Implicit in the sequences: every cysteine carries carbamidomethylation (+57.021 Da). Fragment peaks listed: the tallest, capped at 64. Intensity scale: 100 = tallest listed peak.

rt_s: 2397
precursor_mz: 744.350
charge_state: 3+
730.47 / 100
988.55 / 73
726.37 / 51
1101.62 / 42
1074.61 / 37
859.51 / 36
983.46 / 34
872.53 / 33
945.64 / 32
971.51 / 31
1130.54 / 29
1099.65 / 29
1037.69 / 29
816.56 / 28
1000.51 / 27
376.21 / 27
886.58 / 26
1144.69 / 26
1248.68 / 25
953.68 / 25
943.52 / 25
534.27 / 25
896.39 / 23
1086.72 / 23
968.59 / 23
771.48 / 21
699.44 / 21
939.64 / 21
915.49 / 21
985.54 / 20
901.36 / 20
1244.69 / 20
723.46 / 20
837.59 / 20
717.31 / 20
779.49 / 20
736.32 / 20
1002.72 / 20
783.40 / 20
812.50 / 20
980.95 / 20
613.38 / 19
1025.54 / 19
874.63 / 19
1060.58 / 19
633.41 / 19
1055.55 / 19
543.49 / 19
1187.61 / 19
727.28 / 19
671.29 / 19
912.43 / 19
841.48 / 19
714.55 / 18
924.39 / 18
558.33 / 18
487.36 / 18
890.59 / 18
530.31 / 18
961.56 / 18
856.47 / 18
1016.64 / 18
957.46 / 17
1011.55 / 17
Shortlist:
1) AFEPYDPYFIEEPVMIDR: 0.99
Modified residues: none
Chemical formula: C105H147N21O31S
Calculated monoisotopic mass: 2230.0293 Da
Share of listed intensity explained: 29%
Cleavages seen: 10 of 17
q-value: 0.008
Neutral mass: 2230.028 Da
Order not fixed by the main ion series: A1-Y5, P7-Y8, M15-I16, D17-R18
What each peak is: y4 (534.27), y5 (633.41), b6 (723.46), y6 (730.47), y13++ (812.50), y7-H2O (841.48), y7 (859.51), b16++ (971.51), b8 (983.46), y8 (988.55), y9 (1101.62), b9 (1130.54), y10 (1248.68)

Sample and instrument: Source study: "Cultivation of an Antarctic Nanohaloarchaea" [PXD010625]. Sample conditions: run type: fraction series; organism: Candidatus Nanohaloarchaeum antarcticus with Halorubrum lacusprofundi (enrichment co-culture); material: cells (whole cell protein extract); extract: SDS-PAGE gel slice, in-gel trypsin digest; fraction: gel slice below 52 kDa. The digest was prepared with trypsin. Instrument of acquisition: Orbitrap Fusion Lumos. Expect fragment mass errors of up to 0.5 m/z.